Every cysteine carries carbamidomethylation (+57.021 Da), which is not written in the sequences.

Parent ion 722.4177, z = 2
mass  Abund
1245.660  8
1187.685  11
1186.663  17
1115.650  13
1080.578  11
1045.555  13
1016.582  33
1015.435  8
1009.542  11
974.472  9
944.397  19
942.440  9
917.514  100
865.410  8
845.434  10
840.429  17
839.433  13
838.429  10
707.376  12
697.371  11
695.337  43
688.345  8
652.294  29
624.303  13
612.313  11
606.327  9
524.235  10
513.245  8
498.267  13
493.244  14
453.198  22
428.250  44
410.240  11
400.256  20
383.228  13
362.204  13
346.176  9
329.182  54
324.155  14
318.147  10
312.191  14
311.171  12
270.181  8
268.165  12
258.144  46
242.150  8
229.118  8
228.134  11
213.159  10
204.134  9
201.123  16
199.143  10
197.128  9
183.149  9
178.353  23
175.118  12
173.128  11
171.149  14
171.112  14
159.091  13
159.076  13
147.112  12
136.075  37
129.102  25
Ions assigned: 917.514 [y9], 329.182 [b4], 258.144 [b3], 428.250 [b5], 1016.582 [y10], 129.102 [y1-H2O], 400.256 [a5], 493.244 [y5], 312.191 [int. PIT], 362.204 [y4], 1115.650 [y11], 159.076 [b2], 147.112 [y1], 707.376 [y7], 311.171 [b4-H2O], 410.240 [b5-H2O], 228.134 [int. GVA], 204.134 [y2], 346.176 [int. TLM], 606.327 [y6], 270.181 [int. VAV]
Proposed sequence: TGVAVVPITLMGTGK (99%)
Modified residues: none
Formula: C64H114N16O19S
Theoretical neutral mass: 1442.8167 Da
Intensity explained: 45%
Bonds covered: 11 of 14
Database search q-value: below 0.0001
Neutral mass: 1442.821 Da

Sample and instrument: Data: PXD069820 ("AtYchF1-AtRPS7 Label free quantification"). Biological source: Arabidopsis thaliana. Recorded for this sample: material: whole seedlings; time: 11 days old. Enzyme used for proteolysis: trypsin. Recorded with HCD fragmentation (instrument: Orbitrap Fusion Lumos).